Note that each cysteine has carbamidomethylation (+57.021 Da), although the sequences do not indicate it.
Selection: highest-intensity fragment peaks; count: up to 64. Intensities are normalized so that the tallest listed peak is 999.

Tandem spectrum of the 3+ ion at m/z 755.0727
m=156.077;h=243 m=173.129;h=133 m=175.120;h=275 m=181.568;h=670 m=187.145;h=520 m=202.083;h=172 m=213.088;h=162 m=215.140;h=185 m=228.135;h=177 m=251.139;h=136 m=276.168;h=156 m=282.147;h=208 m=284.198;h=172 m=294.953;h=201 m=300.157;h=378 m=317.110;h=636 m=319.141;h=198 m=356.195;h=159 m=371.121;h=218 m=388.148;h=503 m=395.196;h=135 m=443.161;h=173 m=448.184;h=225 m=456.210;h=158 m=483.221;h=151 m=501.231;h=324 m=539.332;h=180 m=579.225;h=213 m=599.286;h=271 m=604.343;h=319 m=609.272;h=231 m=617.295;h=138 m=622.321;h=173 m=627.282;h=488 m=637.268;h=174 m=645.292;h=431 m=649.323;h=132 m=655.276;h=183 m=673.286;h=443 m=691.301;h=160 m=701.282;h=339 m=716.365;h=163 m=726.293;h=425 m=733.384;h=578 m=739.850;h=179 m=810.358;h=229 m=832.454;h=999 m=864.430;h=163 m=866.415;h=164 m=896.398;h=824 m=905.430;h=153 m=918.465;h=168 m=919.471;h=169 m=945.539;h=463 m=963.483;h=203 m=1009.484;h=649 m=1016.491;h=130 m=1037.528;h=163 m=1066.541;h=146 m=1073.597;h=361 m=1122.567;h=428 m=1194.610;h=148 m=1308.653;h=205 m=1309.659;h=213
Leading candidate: LSDYK[Acetyl]TNVGK[Acetyl]QIVENTLTR, 90%
Theoretical neutral mass: 2262.1856 Da
Error: +4.7 ppm
Bond coverage: 9 of 18
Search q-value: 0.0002
Species: Saccharomyces cerevisiae
Precursor neutral mass: 2262.196 Da
Peak assignments:
a2	173.129
y1	175.120
y2	276.168
internal GK[Acetyl]Q	356.195
y5	604.343
b5	649.323
y6	733.384
y7	832.454
y8	945.539
b8	963.483
y9	1073.597

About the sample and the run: The sample under study is from Saccharomyces cerevisiae. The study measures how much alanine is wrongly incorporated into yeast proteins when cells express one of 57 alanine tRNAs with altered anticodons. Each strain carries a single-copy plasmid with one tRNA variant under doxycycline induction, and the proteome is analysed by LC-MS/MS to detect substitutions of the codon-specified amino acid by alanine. Experimental condition: material: cells; medium: medium lacking leucine and uracil. The protein sample was treated with trypsin for digestion. Tandem mass spectra were obtained on Orbitrap Eclipse by means of HCD fragmentation.